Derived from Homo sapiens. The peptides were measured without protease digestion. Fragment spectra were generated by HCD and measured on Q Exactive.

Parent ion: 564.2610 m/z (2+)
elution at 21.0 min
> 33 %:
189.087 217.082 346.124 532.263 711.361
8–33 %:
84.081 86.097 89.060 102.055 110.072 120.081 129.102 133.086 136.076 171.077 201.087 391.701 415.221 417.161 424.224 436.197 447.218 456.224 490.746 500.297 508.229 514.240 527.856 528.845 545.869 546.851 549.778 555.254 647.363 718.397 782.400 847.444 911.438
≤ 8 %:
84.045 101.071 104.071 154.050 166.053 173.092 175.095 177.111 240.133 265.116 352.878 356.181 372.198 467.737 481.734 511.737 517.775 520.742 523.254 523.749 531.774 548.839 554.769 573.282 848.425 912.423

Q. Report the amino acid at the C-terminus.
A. M = methionine.

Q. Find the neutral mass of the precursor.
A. From (m/z − 1.00728) × 2 we get 1126.507 Da.

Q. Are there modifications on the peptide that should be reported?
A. Yes. On the peptide: oxidation on M9.

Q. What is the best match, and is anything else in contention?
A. SEEAFKNRM[Oxidation] (99%)

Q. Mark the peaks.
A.
ion	m/z
immonium E-H2O	84.045
immonium K-NH3	84.081
immonium E	102.055
immonium F	120.081
y1+	166.053
internal-EA-CO	173.092
a2+	189.087
internal-EA	201.087
b2+	217.082
b3+	346.124
y5++	356.181
y3-CH4SO+	372.198
y6++	391.701
b4+	417.161
y7-CH4SO++	424.224
y3+	436.197
y7-H2O++	447.218
y7++	456.224
b8++	481.734
y4-CH4SO+	500.297
y8-H2O++	511.737
y8++	520.742
precursor-CH4SO++	532.263
precursor-H2O++	555.254
y5-CH4SO+	647.363
y5+	711.361
y6-CH4SO+	718.397
y6+	782.400
y7-CH4SO+	847.444
y7+	911.438

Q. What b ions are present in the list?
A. b2, b3, b4 and b8.

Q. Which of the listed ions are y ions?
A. y1, y3, y5, y6, y7 and y8.

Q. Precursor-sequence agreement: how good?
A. Error in ppm: -0.2 (calculated m/z 564.2611).

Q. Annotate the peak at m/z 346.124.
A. m/z 346.124: b3+, the first 3 residues (SEE), charge 1+.